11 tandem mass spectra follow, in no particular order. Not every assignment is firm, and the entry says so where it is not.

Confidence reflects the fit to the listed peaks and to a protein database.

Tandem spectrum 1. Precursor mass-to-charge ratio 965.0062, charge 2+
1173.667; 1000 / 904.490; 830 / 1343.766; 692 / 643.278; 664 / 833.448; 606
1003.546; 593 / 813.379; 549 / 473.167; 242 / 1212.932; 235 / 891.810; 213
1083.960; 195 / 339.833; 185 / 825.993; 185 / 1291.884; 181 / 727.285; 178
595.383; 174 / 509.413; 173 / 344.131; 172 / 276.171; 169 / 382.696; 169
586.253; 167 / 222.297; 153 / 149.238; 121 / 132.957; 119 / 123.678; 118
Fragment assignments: {"344.131": "b3", "473.167": "b4", "586.253": "b5", "643.278": "b6", "813.379": "b8", "833.448": "y9", "904.490": "y10", "1003.546": "y11", "1173.667": "y13", "1343.766": "y15"}
Call: C[Pyro-carbamidomethyl]LSEIGLGLVASGGTATALR 0.30 or C[Pyro-carbamidomethyl]LSEIGLGLVASGGTATAIR 0.05 or another sequence or form 0.65

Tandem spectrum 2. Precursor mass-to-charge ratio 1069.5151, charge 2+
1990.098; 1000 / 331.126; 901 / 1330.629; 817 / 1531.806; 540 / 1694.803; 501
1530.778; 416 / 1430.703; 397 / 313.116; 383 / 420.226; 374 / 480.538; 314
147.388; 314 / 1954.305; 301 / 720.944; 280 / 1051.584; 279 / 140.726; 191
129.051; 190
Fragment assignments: {"313.116": "b3-H2O", "331.126": "b3", "420.226": "y3", "1330.629": "y11", "1530.778": "y13"}
Call: ESNIYTVADEDRNPLC[Carbamidomethyl]LK as its M+1 isotope 0.60 or another sequence or form 0.40

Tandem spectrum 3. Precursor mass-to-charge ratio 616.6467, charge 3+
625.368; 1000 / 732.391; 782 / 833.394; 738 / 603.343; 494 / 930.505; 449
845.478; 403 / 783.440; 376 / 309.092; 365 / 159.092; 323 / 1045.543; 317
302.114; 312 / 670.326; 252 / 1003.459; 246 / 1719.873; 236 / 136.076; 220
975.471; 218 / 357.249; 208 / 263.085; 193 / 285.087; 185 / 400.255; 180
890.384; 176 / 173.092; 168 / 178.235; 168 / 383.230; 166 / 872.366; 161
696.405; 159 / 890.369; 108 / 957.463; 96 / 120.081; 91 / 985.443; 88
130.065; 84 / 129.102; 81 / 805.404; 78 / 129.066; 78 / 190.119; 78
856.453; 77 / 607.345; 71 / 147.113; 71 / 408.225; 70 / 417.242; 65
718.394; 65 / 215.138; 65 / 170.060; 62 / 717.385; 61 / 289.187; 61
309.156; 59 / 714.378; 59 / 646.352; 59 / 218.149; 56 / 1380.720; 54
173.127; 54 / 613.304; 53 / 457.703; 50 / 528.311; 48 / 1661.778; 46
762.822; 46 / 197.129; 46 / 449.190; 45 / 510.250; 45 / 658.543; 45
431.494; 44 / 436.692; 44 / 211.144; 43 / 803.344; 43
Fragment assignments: {"129.066": "b2", "129.102": "y1-H2O", "147.113": "y1", "218.149": "y2", "289.187": "y3", "417.242": "y4", "436.692": "b9-H2O++", "603.343": "y6", "714.378": "y7-H2O", "732.391": "y7", "803.344": "b8", "845.478": "y8", "872.366": "b9-H2O", "890.369": "b9", "985.443": "b10-H2O", "1003.459": "b10", "1719.873": "y16"}
Call: GAGN[Deamidated]HHIDSLLESVQAAK 0.90

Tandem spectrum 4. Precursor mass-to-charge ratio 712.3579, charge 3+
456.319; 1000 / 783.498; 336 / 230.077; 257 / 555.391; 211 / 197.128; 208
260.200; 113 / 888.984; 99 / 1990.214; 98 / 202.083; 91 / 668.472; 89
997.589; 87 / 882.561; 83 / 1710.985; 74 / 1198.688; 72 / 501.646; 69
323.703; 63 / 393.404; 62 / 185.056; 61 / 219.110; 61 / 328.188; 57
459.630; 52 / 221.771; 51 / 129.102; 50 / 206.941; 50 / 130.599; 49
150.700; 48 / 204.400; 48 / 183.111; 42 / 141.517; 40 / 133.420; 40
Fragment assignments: {"129.102": "y1-H2O", "197.128": "int VP", "202.083": "a2", "230.077": "b2", "260.200": "y2", "328.188": "int LDV", "456.319": "y4", "555.391": "y5", "668.472": "y6", "783.498": "y7", "882.561": "y8", "997.589": "y9"}
Call: NDEGN[Deamidated]DKYSLDVDLVPVIK as its M+1 isotope 0.85 or another sequence or form 0.15

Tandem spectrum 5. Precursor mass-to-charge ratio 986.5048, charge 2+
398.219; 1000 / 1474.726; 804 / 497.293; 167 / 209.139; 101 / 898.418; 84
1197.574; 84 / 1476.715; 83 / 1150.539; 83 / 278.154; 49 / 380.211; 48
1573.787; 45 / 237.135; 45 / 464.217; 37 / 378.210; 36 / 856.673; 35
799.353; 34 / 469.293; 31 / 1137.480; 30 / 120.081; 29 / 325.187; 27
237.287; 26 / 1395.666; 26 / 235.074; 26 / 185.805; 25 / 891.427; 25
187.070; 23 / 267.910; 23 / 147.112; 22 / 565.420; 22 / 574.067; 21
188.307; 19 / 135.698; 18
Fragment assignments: {"120.081": "imm. F", "147.112": "y1", "187.070": "int AD", "209.139": "int HV-CO", "237.135": "int HV", "278.154": "y2", "325.187": "int PVQ", "380.211": "b3-H2O", "398.219": "b3", "464.217": "y4", "469.293": "a4", "497.293": "b4", "1150.539": "y11", "1474.726": "y14", "1573.787": "y15"}
Call: FLHVPVQSGSDQVLADMK as its M+1 isotope 0.90

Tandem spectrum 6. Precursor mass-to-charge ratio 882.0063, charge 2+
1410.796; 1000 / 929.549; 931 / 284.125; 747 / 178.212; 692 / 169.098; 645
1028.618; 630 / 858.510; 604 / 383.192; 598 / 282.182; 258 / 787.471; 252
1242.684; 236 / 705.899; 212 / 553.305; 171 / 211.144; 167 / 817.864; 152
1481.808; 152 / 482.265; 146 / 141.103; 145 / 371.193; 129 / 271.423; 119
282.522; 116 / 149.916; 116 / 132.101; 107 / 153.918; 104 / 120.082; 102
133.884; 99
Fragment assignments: {"141.103": "int PA-CO", "169.098": "int PA", "211.144": "int LP", "282.182": "b3", "284.125": "int PAD", "383.192": "int PADV", "482.265": "int PADVV", "705.899": "y15++", "787.471": "y8", "858.510": "y9", "929.549": "y10", "1028.618": "y11", "1242.684": "y13", "1410.796": "y15", "1481.808": "y16"}
Call: ALPAPADVVAAVSAVLGNK 0.90

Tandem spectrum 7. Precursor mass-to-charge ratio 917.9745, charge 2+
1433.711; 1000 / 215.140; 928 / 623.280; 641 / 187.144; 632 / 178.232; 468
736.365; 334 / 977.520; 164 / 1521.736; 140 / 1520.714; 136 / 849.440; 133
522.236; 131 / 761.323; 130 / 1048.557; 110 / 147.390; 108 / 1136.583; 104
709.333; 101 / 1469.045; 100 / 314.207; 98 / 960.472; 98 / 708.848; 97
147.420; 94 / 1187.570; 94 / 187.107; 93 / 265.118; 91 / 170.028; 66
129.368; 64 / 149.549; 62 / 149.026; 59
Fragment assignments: {"187.107": "int VS", "187.144": "a2", "215.140": "b2", "314.207": "b3", "522.236": "y4", "623.280": "y5", "708.848": "y13-NH3++", "736.365": "y6", "849.440": "y7", "960.472": "y8-NH3", "977.520": "y8", "1048.557": "y9", "1433.711": "y13", "1520.714": "y14"}
Call: TLVSPSNSAQIITSC[Carbamidomethyl]QK as its M+1 isotope 0.99

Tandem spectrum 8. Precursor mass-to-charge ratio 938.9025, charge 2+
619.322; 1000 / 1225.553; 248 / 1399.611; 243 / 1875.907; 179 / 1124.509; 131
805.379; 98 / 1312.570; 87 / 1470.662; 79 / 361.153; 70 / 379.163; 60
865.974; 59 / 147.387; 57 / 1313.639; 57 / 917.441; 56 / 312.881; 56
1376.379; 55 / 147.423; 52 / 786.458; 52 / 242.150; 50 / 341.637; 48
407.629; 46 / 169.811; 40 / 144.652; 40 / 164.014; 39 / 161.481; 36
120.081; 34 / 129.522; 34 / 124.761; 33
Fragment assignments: {"120.081": "imm. F", "619.322": "y5", "805.379": "y7", "1124.509": "y10", "1225.553": "y11", "1312.570": "y12", "1399.611": "y13", "1470.662": "y14"}
Call: SN[Deamidated]GFASSTGFDADPFAER 0.90

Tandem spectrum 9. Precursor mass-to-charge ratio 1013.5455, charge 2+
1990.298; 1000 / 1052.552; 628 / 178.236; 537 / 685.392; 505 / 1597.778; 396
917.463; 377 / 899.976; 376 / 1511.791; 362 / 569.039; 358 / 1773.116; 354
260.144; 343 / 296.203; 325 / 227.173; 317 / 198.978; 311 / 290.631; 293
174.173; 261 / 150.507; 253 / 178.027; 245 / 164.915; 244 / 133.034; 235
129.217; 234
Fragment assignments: {"227.173": "b2", "685.392": "b7", "1052.552": "y9", "1597.778": "y15"}
Call: LLSLSGNSSLHETPVQVSR as its M+2 isotope 0.60 or another sequence or form 0.40

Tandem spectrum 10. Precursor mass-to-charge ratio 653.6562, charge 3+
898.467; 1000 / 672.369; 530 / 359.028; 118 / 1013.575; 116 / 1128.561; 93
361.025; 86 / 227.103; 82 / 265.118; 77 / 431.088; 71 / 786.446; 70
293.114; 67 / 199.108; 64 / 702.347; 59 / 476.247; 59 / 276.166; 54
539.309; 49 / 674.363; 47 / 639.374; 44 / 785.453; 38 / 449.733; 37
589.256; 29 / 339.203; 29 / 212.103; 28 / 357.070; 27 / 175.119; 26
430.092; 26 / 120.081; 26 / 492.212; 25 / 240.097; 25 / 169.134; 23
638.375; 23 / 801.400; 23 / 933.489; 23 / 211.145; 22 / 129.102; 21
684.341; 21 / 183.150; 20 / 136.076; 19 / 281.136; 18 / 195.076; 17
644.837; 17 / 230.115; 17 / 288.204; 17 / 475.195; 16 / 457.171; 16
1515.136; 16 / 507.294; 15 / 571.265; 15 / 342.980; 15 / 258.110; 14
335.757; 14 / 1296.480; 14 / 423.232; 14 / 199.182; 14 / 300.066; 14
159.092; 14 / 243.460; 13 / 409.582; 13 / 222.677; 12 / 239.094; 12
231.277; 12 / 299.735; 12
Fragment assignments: {"120.081": "imm. F", "175.119": "y1", "183.150": "int PL-CO", "199.108": "int EP-CO", "211.145": "int PL", "227.103": "int EP", "230.115": "a2", "240.097": "b2-H2O", "258.110": "b2", "276.166": "y2", "339.203": "int PLQ", "449.733": "y8++", "476.247": "y4", "492.212": "b4", "589.256": "b5", "672.369": "y6", "684.341": "b6-H2O", "702.347": "b6", "801.400": "y7", "898.467": "y8", "1128.561": "y10"}
Call: QEFSPLQTEPEPVAETR as its M+1 isotope 0.99

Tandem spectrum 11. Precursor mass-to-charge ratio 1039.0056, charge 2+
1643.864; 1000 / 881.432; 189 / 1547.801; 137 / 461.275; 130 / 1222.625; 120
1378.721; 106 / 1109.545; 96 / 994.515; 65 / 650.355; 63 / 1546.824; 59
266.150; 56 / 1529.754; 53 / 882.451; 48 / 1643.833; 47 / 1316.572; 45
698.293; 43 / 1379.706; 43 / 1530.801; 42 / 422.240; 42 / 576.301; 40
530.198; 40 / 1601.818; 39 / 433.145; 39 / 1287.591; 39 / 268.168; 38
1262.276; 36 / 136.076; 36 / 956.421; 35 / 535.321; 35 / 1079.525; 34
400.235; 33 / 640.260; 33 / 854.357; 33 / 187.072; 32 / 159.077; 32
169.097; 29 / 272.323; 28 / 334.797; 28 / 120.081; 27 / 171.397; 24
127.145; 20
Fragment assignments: {"120.081": "imm. F", "159.077": "a2", "169.097": "int PA", "187.072": "b2", "266.150": "int PPA", "422.240": "int PPAGV", "433.145": "b4", "461.275": "y4", "530.198": "b5", "535.321": "int PPAGVL", "576.301": "y5", "698.293": "b7", "854.357": "b9", "881.432": "y8", "994.515": "y9", "1109.545": "y10", "1222.625": "y11", "1378.721": "y13", "1546.824": "y15", "1643.864": "y16"}
Call: GEMDPPAGVLDIGTFDSNLK as its M+1 isotope 0.99

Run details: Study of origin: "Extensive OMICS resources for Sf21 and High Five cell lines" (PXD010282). Species in the dataset: Spodoptera frugiperda and Trichoplusia ni. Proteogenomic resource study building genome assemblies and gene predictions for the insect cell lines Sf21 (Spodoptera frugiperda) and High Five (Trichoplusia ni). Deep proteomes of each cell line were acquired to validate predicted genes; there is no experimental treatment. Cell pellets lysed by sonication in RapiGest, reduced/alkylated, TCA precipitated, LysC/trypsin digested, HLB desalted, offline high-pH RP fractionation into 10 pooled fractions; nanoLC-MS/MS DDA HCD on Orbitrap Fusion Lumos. Protein cleavage by trypsin. Where isotope peaks gave a fragment's charge, it was converted to its singly charged m/z.